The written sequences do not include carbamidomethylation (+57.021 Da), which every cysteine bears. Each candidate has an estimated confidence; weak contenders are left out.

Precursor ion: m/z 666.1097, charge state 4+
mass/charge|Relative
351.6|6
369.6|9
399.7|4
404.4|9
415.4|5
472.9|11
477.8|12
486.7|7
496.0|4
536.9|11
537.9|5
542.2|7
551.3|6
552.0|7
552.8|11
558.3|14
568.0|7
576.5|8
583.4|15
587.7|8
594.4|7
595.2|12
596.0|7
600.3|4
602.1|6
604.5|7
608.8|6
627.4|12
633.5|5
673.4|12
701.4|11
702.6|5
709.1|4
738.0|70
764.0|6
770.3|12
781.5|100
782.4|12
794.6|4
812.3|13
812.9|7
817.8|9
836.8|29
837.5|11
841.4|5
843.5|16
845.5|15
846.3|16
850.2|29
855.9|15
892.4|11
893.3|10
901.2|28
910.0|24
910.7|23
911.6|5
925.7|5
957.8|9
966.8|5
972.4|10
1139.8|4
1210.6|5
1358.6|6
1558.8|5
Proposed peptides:
- PIKEDFLEQSEQLFGAKPVSLTGK (99%)
Modified residues: none
Chemical formula: C121H193N29O38
Precursor mass error: +1.3 ppm
Matched intensity: 49%
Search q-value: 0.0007
From protein: Alpha-2-antiplasmin (SERPINF2, P08697)
Position in protein: 173-196
Taxon: Homo sapiens
Stretches of unproven order: K3-D5, Q12-L13, F14-A16, V19-K24
Labelled peaks: {"y8++": 415.4, "y11++": 552.8, "b5": 583.4, "b10++": 594.4, "y12-H2O++": 600.3, "y6": 604.5, "y13++": 673.4, "y7": 701.4, "y7 iso1": 702.6, "y14++": 738.0, "b13-H2O++": 770.3, "y15++": 781.5, "y22+++": 817.8, "b7": 843.5, "y16++": 845.5, "y23+++": 855.9, "y17-H2O++": 901.2, "y17++": 910.0, "y18++": 966.8, "b8": 972.4}

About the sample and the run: Biological source: Homo sapiens. Recorded for this sample: material: blood plasma, immunodepleted of 14 abundant proteins. Digestion was done with trypsin. Fragment spectra were generated by CID and measured on LTQ Orbitrap Elite. Fragment masses are of low resolution, good to about 0.5 m/z.